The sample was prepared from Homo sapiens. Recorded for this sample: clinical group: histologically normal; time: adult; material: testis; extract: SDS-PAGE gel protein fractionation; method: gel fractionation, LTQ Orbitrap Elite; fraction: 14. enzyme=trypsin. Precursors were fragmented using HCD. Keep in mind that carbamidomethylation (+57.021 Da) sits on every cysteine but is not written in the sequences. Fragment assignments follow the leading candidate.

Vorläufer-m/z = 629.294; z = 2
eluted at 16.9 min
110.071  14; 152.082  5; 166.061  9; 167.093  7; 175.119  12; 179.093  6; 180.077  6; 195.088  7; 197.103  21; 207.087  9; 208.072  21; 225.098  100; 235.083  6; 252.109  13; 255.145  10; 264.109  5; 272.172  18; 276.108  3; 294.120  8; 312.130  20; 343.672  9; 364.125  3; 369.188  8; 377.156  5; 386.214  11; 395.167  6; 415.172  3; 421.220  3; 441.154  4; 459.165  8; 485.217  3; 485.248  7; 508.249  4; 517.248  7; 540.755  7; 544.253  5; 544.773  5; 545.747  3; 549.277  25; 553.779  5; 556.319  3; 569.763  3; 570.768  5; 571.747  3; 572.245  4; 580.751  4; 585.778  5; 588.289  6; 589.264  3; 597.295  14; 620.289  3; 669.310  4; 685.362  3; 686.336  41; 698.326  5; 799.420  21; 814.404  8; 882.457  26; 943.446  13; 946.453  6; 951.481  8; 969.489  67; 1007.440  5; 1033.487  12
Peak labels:
  175.119 y1
  272.172 y2
  386.214 y3
  549.277 y4
  686.336 y5
  343.672 y5^2
  799.420 y6
  946.453 y7
  1033.487 y8
  517.248 y8^2
  585.778 y9^2
  225.098 b2
  312.130 b3
  459.165 b4
  572.245 b5
  255.145 y2-17
  369.188 y3-17
  669.310 y5-17
  882.457 y7-64
  969.489 y8-64
  485.248 y8-64^2
  553.779 y9-64^2
  207.087 b2-18
  294.120 b3-18
  395.167 b4-64
  441.154 b4-18
  508.249 b5-64
  197.103 a2
  544.253 a5
  597.295 p-64^2
  620.289 p-18^2
  415.172 internal HYN
  485.217 internal HSM(+15.99)I
  110.071 immonium H
Proposed peptide: SHSM(+15.99)IHYNPR (prob. 0.99)
Modifications: oxidation on M4
Molecular formula: C53H80N18O16S
Calculated monoisotopic mass: 1256.5720 Da
Cleavages seen: 9 of 9
Observed mass: 1256.573 Da